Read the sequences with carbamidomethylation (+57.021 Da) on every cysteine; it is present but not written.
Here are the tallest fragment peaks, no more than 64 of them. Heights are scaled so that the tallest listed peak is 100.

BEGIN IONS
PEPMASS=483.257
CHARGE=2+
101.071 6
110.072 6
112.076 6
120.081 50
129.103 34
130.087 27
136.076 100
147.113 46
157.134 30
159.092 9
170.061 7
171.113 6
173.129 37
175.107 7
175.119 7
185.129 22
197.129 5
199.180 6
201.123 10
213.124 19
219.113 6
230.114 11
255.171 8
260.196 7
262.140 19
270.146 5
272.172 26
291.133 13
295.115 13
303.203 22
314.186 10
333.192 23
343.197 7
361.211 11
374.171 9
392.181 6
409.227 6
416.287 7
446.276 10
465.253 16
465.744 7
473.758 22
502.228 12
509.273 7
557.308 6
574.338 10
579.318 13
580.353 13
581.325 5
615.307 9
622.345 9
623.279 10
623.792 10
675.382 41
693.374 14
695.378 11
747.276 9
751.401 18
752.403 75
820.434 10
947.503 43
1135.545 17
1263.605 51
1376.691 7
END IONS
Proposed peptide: [Formyl]-VYTQLWK
Confidence: probable, 85%
Chemical formula: C47H68N10O12; Calculated mass: 964.5018 Da; Intensity explained: 34%; Observed mass: 964.499 Da; Residues whose order the peaks leave open: V1-Y2
Marked peaks:
101.071	immonium Q
129.103	y1-H2O+
130.087	y1-NH3+
136.076	immonium Y
147.113	y1+
159.092	immonium W
291.133	b2+
333.192	y2+
343.197	int. TQL
374.171	b3-H2O+
392.181	b3+
446.276	y3+
502.228	b4-H2O+
557.308	y4-NH3+
574.338	y4+
675.382	y5+
820.434	y6-H2O+

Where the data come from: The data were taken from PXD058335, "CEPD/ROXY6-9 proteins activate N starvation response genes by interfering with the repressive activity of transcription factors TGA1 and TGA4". Organism(s): Arabidopsis thaliana. Conditions of this sample: strain: Col-0; material: root; treatment: biotin 150 µM, 1 h; extract: streptavidin pull-down of biotinylated proteins. Enzymatic digestion was performed using trypsin. Instrument used: Q Exactive HF. The software merged each recognised isotope cluster into one peak at charge 1.